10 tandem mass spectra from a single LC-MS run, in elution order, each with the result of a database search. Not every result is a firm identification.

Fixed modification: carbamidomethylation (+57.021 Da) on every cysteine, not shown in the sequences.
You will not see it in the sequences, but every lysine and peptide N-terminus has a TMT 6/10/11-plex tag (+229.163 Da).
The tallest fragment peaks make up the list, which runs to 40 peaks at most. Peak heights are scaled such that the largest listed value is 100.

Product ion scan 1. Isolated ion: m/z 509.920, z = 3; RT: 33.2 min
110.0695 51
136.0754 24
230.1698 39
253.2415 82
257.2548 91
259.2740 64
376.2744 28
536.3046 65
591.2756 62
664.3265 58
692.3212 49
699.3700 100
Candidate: SCNTHYCK
Confidence: 95%
Neutral mass: 1526.738 Da
Annotated peaks:
y1: 376.2744
y2: 536.3046
y3: 699.3700
b3: 591.2756
b4: 692.3212
a4: 664.3265
imm. H: 110.0695
imm. Y: 136.0754
tag ion: 230.1698

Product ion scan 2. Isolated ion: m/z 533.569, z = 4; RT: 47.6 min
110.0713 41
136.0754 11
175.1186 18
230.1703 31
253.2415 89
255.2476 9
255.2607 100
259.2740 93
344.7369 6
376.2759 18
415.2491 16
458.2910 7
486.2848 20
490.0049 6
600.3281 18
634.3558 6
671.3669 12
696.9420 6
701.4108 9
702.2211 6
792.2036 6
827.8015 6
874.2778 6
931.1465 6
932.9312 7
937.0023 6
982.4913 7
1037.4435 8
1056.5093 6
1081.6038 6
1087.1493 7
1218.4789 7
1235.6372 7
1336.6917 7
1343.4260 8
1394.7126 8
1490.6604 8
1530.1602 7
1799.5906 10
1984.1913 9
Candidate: ANANANSLEKKQR
Confidence: 90%
Neutral mass: 2130.247 Da
Annotated peaks:
y1: 175.1186
b2: 415.2491
b3: 486.2848
b4: 600.3281
b5: 671.3669
a3: 458.2910
tag ion: 230.1703

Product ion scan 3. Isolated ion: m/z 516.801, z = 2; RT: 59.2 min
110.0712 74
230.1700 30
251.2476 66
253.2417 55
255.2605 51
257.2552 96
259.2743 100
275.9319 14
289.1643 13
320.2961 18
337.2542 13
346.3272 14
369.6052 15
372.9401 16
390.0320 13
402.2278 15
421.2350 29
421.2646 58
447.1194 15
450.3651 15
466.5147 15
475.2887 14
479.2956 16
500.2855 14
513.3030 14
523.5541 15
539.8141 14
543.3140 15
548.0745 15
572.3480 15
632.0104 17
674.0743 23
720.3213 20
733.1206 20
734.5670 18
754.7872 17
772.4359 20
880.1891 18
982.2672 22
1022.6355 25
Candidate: unidentified
Neutral mass: 1031.587 Da

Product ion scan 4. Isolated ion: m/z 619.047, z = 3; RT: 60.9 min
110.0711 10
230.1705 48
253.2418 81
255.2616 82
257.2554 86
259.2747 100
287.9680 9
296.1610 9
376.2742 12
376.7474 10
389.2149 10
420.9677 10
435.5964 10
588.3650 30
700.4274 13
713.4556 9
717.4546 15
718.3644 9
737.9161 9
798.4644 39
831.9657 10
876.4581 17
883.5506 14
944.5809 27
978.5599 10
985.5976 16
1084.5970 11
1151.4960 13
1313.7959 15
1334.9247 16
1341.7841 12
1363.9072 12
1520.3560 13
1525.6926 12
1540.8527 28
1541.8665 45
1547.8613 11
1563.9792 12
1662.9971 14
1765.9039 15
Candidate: unknown
Neutral mass: 1854.119 Da

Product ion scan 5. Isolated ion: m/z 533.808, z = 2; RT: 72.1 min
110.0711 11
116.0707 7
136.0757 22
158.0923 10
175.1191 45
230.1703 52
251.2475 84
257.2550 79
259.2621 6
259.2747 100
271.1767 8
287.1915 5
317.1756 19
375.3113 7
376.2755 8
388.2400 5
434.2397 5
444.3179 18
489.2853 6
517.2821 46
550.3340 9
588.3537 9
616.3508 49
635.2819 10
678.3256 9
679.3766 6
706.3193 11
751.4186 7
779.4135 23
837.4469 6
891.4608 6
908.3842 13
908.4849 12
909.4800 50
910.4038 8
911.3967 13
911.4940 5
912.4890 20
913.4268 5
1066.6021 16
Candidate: GTEVYLR
Confidence: 95%
Neutral mass: 1065.601 Da
Annotated peaks:
y1: 175.1191
y4: 550.3340
y5: 679.3766
b1: 287.1915
b2: 388.2400
b3: 517.2821
b4: 616.3508
b5: 779.4135
y1-NH3: 158.0923
y2-NH3: 271.1767
y3-NH3: 434.2397
a3: 489.2853
a4: 588.3537
a5: 751.4186
prec: 1066.6021
imm. Y: 136.0757
tag ion: 230.1703

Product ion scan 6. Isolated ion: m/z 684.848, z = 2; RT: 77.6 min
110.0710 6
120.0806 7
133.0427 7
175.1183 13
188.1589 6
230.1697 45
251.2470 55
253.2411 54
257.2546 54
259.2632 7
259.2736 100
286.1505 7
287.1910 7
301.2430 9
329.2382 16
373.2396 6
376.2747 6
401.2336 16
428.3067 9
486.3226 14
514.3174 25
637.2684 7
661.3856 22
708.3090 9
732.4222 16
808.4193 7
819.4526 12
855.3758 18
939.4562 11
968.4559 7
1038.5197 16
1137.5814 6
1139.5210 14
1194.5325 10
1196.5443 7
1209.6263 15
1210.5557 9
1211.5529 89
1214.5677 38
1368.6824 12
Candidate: unknown
Neutral mass: 1367.681 Da

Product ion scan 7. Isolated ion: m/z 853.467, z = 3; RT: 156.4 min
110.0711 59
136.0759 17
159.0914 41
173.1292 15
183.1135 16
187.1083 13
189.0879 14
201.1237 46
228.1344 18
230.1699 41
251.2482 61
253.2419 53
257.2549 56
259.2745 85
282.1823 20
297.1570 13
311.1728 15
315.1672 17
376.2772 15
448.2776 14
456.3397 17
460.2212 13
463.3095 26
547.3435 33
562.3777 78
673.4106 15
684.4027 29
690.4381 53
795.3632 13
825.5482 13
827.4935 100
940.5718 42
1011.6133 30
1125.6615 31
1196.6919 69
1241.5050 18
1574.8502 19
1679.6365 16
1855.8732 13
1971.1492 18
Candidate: no confident match
Neutral mass: 2557.379 Da

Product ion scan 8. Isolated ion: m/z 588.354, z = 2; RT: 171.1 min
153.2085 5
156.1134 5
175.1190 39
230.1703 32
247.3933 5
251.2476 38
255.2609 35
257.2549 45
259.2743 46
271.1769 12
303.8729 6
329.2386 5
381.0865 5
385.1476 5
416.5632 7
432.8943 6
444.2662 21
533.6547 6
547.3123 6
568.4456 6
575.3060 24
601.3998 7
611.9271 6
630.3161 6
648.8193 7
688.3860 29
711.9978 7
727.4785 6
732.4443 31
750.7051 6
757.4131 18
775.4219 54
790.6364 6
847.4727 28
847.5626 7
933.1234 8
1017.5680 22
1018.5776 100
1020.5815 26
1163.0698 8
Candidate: VDMLSILR
Confidence: 95%
Neutral mass: 1174.693 Da
Annotated peaks:
y1: 175.1190
y5: 601.3998
y6: 732.4443
y7: 847.4727
b1: 329.2386
b2: 444.2662
b3: 575.3060
b4: 688.3860
b5: 775.4219
y2-NH3: 271.1769
b5-H2O: 757.4131
a3: 547.3123
tag ion: 230.1703

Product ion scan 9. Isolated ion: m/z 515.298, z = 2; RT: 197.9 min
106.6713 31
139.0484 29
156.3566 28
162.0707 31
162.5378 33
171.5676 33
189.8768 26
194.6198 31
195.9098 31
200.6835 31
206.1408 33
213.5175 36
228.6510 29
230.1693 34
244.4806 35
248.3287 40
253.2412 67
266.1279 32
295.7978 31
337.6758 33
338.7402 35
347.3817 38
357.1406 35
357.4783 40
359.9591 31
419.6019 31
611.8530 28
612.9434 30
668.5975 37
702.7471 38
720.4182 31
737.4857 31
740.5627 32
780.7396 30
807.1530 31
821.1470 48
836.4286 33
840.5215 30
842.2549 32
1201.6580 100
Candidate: unidentified
Neutral mass: 1028.581 Da

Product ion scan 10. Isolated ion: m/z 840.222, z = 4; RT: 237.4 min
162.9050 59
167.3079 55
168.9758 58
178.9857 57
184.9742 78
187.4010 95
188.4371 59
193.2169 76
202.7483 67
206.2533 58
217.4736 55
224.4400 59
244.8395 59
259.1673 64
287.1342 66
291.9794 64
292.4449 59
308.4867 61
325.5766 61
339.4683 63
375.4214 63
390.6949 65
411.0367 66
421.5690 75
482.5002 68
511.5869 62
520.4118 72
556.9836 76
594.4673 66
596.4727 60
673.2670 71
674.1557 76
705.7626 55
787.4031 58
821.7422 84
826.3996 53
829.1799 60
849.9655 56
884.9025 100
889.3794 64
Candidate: no reliable match
Neutral mass: 3356.859 Da

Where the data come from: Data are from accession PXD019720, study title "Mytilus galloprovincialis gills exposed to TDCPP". The sample under study is from Mytilus galloprovincialis. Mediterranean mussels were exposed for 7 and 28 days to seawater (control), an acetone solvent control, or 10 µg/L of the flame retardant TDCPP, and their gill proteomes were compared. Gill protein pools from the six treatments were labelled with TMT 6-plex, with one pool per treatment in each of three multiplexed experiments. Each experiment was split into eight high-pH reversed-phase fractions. The sample: run type: fraction series; material: gills; mixed conditions: control, solvent control (acetone) and TDCPP 10 µg/L at 7 and 28 days; extract: high pH reversed-phase peptide fraction; fraction: fraction 7. The protease here was trypsin. The peptides were measured on LTQ Orbitrap Elite.